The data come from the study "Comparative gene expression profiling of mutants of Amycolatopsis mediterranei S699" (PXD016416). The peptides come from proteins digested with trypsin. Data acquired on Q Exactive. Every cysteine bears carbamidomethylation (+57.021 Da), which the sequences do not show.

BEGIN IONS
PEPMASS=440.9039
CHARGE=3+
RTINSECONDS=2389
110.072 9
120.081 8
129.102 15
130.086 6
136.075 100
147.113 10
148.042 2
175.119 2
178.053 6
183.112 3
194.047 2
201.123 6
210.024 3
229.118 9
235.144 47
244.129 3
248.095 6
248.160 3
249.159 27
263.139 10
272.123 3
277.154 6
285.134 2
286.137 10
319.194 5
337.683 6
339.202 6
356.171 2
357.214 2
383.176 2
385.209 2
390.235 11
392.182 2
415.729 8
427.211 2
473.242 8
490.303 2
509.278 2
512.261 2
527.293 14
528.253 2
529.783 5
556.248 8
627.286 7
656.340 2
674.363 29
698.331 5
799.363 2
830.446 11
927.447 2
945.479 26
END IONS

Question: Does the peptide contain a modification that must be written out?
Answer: No, none.

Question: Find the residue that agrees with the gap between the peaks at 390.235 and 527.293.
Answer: Gap 137.058: histidine (H), residue mass 137.059.

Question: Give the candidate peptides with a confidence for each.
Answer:
#1 VYLDGVFHAATK (99%)

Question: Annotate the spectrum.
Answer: {"110.072": "imm H", "120.081": "imm F", "129.102": "y1-H2O+", "130.086": "y1-NH3+", "136.075": "imm Y", "147.113": "y1+", "201.123": "internal LD-CO", "229.118": "internal LD", "235.144": "a2+", "244.129": "internal AAT", "248.160": "y2+", "249.159": "internal YL-CO", "263.139": "b2+", "272.123": "internal DGV", "277.154": "internal YL", "285.134": "internal FH", "286.137": "internal LDG", "319.194": "y3+", "337.683": "y6++", "356.171": "internal FHA", "385.209": "internal LDGV", "390.235": "y4+", "392.182": "internal YLD", "415.729": "y8++", "427.211": "internal FHAA", "473.242": "y9++", "509.278": "y5-H2O+", "527.293": "y5+", "529.783": "y10++", "674.363": "y6+", "830.446": "y8+", "945.479": "y9+"}

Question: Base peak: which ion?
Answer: The peak at m/z 136.075 is assigned to imm Y, which represents the immonium ion of tyrosine.